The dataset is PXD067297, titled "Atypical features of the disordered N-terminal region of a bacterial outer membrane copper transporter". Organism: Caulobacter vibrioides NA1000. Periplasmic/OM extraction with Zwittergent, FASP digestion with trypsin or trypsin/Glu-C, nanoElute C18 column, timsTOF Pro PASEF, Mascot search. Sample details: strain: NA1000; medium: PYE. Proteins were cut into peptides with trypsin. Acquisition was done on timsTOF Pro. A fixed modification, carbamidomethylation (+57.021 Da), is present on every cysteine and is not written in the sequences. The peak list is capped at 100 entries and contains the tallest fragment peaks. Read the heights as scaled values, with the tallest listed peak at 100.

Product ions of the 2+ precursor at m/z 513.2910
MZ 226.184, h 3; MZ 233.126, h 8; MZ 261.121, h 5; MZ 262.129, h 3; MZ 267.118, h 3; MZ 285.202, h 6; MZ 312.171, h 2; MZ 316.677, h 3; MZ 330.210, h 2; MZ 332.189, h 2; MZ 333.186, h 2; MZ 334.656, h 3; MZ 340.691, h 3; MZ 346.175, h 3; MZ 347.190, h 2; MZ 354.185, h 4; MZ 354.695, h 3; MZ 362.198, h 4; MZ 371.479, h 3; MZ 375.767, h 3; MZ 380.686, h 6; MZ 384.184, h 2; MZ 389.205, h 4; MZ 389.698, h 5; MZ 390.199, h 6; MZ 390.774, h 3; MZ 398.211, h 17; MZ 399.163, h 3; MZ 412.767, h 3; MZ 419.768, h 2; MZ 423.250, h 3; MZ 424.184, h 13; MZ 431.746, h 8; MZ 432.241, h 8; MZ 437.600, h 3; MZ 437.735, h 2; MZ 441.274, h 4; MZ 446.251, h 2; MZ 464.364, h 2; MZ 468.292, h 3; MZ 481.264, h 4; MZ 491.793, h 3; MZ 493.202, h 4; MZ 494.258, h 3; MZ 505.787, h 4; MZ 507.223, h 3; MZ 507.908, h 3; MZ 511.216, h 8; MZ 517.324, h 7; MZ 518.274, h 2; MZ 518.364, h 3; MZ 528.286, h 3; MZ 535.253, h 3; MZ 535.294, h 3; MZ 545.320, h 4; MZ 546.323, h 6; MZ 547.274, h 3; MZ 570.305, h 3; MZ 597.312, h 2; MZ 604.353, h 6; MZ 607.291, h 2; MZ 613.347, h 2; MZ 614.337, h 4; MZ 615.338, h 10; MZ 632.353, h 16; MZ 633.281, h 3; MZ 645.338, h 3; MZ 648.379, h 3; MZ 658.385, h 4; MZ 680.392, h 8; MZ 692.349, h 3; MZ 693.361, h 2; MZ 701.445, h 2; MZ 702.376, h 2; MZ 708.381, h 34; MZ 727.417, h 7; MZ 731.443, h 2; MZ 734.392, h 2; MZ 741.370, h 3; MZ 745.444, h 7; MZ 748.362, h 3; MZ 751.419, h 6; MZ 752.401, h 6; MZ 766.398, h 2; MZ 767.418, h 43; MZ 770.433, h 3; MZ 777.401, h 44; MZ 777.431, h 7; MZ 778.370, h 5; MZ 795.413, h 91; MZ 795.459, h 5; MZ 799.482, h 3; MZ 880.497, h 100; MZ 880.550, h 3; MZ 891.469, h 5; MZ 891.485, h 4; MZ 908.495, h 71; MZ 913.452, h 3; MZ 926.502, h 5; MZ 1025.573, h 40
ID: KRPYYSIV (90%)
Molecular formula: C49H76N12O12 | Calculated mass: 1024.5706 Da | Mass error: -3.0 ppm | Intensity explained: 62% | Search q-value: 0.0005 | Protein match: Small ribosomal subunit protein bS16 (rpsP, B8GVS9) | Taxon: Caulobacter vibrioides | Measured neutral mass: 1024.567 Da | Cleavage: one end was not made by the enzyme | Residues whose order the peaks leave open: K1-R2, P3-Y4
Peak labels: b(2)+ 285.202; b(5)++ 354.695; b(6)-H2O++ 389.205; b(6)-NH3++ 389.698; b(6)++ 398.211; internal-PYY 424.184; y(4)+ 481.264; internal-PYYS 511.216; a(4)+ 517.324; b(4)-NH3+ 528.286; b(4)+ 545.320; b(5)+ 708.381; a(6)+ 767.418; b(6)-H2O+ 777.401; b(6)+ 795.413; a(7)+ 880.497; b(7)-NH3+ 891.469; b(7)+ 908.495; precursor+ 1025.573